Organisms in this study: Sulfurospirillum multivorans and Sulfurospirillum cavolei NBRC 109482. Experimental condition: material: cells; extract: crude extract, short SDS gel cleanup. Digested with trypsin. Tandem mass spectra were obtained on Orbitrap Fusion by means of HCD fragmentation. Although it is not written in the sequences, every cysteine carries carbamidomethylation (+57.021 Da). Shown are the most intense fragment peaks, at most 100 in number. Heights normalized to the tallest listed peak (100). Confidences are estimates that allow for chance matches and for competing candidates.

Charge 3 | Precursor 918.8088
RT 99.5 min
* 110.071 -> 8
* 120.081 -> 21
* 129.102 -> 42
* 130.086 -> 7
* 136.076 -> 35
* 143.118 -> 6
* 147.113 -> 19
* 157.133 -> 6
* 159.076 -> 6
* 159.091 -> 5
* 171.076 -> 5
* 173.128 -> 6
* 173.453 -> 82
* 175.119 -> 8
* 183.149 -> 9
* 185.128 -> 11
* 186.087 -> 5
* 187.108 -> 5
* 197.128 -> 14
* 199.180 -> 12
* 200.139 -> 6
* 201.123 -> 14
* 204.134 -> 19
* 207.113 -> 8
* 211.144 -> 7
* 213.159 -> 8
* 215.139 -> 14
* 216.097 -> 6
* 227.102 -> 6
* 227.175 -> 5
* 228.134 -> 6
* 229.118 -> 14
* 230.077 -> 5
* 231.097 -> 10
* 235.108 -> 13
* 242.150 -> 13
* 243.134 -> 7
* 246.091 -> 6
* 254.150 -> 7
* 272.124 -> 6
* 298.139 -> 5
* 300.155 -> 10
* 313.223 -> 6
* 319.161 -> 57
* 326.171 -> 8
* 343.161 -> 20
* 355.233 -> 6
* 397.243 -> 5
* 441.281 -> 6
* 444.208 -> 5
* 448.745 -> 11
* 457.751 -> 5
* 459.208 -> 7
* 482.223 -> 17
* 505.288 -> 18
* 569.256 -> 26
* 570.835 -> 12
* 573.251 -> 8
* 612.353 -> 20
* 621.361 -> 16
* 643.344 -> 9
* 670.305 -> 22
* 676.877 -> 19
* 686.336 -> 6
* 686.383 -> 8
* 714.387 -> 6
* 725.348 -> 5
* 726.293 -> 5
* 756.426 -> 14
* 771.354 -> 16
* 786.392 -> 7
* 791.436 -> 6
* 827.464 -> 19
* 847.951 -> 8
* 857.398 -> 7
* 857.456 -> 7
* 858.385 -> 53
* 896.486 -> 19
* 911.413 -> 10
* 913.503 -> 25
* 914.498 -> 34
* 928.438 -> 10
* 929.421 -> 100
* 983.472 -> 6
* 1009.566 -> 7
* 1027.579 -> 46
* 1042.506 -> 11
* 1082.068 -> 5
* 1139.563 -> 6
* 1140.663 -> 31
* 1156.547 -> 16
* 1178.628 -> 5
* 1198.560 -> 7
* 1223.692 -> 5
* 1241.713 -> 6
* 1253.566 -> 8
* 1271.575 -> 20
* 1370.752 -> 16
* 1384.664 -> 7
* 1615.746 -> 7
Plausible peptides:
1. KALQSDIASLLTELDNIASTTSYN(deam)GK - confident, 99%
PTMs: deamidation on N24 | Theoretical neutral mass: 2753.3971 Da | Precursor error: +2.7 ppm | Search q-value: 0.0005 | Protein match: Flagellin (SMUL_3194, A0AA86AP01) | Organism: Sulfurospirillum multivorans | Precursor neutral mass: 2753.405 Da
Ions assigned:
929.42  y9
319.16  y3
858.39  y8
1027.58  b10
129.10  y1-H2O
136.08  Y immonium
914.50  b9
1140.66  b11
569.26  y5
913.50  b17²⁺
670.31  y6
612.35  b12-H2O²⁺
1271.58  y12
343.16  internal-LDN
827.46  b8
204.13  y2
896.49  b9-H2O
676.88  b13-H2O²⁺
147.11  y1
505.29  b10-H2O²⁺
482.22  y4
1370.75  b13
1156.55  y11
621.36  b12²⁺
771.35  y7
201.12  internal-SL
756.43  b7
215.14  internal-LT
229.12  internal-DI
197.13  internal-LT-H2O
242.15  internal-LQ
199.18  internal-LL-CO
570.84  b11²⁺
185.13  internal-AL
1042.51  y10
448.75  b9-H2O²⁺
231.10  internal-TE
300.16  internal-DIA
911.41  y9-H2O
643.34  b6
1253.57  y12-H2O
847.95  b16-H2O²⁺
130.09  y1-NH3
1009.57  b10-H2O
243.13  internal-EL
459.21  internal-TELD
1384.66  y13
228.13  internal-NI
173.13  internal-SL-CO
200.14  b2
159.08  internal-AS
441.28  b4
157.13  internal-AL-CO
216.10  internal-QS
313.22  b3
1241.71  b12
230.08  internal-DN
187.11  y2-NH3
457.75  b9²⁺
444.21  internal-LQSD
227.18  internal-LL
1223.69  b12-H2O